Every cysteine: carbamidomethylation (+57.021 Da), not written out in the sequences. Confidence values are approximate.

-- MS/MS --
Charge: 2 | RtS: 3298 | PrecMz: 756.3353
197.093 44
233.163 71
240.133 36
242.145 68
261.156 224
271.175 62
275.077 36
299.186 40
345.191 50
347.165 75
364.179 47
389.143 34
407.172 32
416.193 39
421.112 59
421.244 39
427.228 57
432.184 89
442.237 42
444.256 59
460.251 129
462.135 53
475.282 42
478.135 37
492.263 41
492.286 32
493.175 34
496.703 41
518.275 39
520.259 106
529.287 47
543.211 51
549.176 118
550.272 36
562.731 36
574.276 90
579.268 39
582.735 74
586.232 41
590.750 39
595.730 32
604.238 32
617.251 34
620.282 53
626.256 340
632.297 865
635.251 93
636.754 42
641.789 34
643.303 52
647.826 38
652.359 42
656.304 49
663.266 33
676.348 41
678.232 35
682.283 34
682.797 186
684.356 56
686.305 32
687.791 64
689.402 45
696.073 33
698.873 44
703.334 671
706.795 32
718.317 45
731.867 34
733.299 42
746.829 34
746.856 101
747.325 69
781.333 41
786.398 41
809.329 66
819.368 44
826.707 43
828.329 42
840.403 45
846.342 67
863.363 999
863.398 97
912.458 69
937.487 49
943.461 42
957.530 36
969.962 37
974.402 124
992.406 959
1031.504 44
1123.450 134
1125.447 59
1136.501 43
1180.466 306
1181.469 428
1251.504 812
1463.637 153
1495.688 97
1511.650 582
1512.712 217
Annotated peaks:
mz,ion
347.165,y3
460.251,y4
632.297,y6
703.334,y7
863.363,y8
432.184,y8++
992.406,y9
496.703,y9++
1123.450,y10
1180.466,y11
1251.504,y12
626.256,y12++
682.797,y13++
261.156,b2
520.259,b5
809.329,b7
442.237,y4-H2O
686.305,y7-NH3
846.342,y8-NH3
974.402,y9-H2O
617.251,y12-H2O++
233.163,a2
492.263,a5
781.333,a7
747.325,precursor-H2O++
1511.650,precursor
1181.469,y11 iso1
Peptide call: FLAGMECAGDLDGR
Confidence: almost certain
Other candidates: none found
Modifications: only the fixed ones; Monoisotopic mass: 1510.6544 Da; Bonds covered: 10 of 13

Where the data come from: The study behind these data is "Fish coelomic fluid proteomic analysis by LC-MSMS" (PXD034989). The sample was digested using trypsin. Spectrometer: timsTOF Pro.